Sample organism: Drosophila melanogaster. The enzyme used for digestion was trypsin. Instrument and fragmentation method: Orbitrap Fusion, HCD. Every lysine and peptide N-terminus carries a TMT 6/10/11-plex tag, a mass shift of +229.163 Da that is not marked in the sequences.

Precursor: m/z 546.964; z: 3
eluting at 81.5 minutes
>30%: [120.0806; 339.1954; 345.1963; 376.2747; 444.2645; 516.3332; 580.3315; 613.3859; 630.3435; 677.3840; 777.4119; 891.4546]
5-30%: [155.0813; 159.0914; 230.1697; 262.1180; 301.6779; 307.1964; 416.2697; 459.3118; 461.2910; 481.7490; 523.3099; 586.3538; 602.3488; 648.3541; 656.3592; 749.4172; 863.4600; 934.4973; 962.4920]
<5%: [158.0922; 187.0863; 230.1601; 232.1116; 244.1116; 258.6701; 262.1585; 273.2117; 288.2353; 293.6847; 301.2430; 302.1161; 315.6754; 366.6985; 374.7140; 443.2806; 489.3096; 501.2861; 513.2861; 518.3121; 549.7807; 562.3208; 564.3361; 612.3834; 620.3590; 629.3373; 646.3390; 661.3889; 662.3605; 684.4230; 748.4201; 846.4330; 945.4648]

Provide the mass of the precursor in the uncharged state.
Evaluating 3 × (m/z − 1.00728) gives 1637.870 Da.

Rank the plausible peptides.
DVWFNAPGM(ox)K 0.99

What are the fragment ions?
- y1, 376.27
- y2, 523.31
- y2^2, 262.16
- y3, 580.33
- y4, 677.38
- y4^2, 339.20
- y5, 748.42
- y5^2, 374.71
- b1, 345.20
- b2, 444.26
- b3, 630.34
- b4, 777.41
- b5, 891.45
- b6, 962.49
- y2-CH4SO, 459.31
- y2-CH4SO^2, 230.16
- y3-CH4SO, 516.33
- y3-H2O, 562.32
- y4-CH4SO, 613.39
- y4-CH4SO^2, 307.20
- y5-CH4SO, 684.42
- b6-NH3, 945.46
- a2, 416.27
- a3, 602.35
- a4, 749.42
- a5, 863.46
- a6, 934.50
- internal PG, 155.08
- internal FN, 262.12
- internal PGM(ox), 302.12
- imm(F), 120.08
- imm(W), 159.09
- intact tag, 230.17

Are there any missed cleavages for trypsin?
Missed sites: 0.

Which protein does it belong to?
NADH dehydrogenase [ubiquinone] 1 alpha subcomplex subunit 10, mitochondrial (ND-42, P91929), residues 372 to 381.